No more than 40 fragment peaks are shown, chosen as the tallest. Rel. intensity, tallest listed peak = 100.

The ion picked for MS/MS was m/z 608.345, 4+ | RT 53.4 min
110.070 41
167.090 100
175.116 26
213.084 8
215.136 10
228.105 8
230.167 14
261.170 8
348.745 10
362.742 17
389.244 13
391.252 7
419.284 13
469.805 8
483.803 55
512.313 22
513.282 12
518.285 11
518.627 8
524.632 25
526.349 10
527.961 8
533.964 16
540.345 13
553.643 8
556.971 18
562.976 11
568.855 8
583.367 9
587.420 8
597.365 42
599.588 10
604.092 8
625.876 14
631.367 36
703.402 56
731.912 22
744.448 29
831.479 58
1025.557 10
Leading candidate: [TMT6plex]-K[TMT6plex]HLEINPDH[Carbamidomethyl]SIIETLR 90%
Modifications: a TMT 6/10/11-plex tag on the N-terminus, a TMT 6/10/11-plex tag on K1 and carbamidomethylation on H9 | Calculated monoisotopic mass: 2429.3796 Da | Explained intensity: 63% | Backbone bonds with an ion: 13 of 15 | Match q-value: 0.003 | Species: Mus musculus
Ions assigned: y1 at 175.116, y3 at 389.244, y4 at 518.285, y5 at 631.367, y6 at 744.448, y7 at 831.479, y8 at 1025.557, y8++ at 513.282, b1 at 587.420, b2++ at 362.742, b3++ at 419.284, b4++ at 483.803, b5++ at 540.345, b6++ at 597.365, b8++ at 703.402, b9+++ at 533.964, b10+++ at 562.976, precursor-NH3++++ at 604.092, int(PD) at 213.084, int(TL) at 215.136, Imm-H at 110.070, whole tag at 230.167

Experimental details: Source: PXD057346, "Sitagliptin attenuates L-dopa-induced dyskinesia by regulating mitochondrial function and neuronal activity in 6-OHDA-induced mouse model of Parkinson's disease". Taxon: Mus musculus. The sample: run type: fraction series; material: striatum; mixed conditions: vehicle + L-dopa and sitagliptin + L-dopa; fraction: fraction 05. The digest was prepared with trypsin. Fragmentation: HCD; instrument: Orbitrap Exploris 240.